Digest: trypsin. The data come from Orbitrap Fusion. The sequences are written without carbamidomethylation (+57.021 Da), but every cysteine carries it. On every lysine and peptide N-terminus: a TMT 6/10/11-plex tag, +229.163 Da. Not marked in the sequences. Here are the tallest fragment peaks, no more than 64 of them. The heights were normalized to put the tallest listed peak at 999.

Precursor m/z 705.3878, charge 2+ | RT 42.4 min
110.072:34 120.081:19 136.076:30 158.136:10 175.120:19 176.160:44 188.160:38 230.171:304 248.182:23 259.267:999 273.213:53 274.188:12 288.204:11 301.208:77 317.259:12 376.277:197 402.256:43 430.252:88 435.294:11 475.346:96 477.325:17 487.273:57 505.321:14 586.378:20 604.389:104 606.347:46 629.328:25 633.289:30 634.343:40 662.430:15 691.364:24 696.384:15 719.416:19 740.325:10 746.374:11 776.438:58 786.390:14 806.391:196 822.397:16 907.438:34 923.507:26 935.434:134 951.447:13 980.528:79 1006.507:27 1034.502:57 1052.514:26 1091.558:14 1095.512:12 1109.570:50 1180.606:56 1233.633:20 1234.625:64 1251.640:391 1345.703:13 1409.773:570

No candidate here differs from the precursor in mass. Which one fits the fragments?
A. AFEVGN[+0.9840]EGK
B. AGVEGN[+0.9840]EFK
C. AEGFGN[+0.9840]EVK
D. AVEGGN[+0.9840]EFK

Which one? C, AEGFGN[+0.9840]EVK.

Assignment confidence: 99%
Peak annotations: 120.08 is immonium F; 230.17 is intact tag; 273.21 is a1; 301.21 is b1; 376.28 is y1; 402.26 is a2; 430.25 is b2; 475.35 is y2; 487.27 is b3; 586.38 is y3-H2O; 604.39 is y3; 606.35 is a4; 634.34 is b4; 691.36 is b5; 696.38 is precursor-H2O++; 719.42 is y4; 776.44 is y5; 806.39 is b6; 907.44 is a7; 923.51 is y6; 935.43 is b7; 980.53 is y7; 1006.51 is a8; 1034.50 is b8; 1091.56 is y8-H2O; 1109.57 is y8; 1409.77 is precursor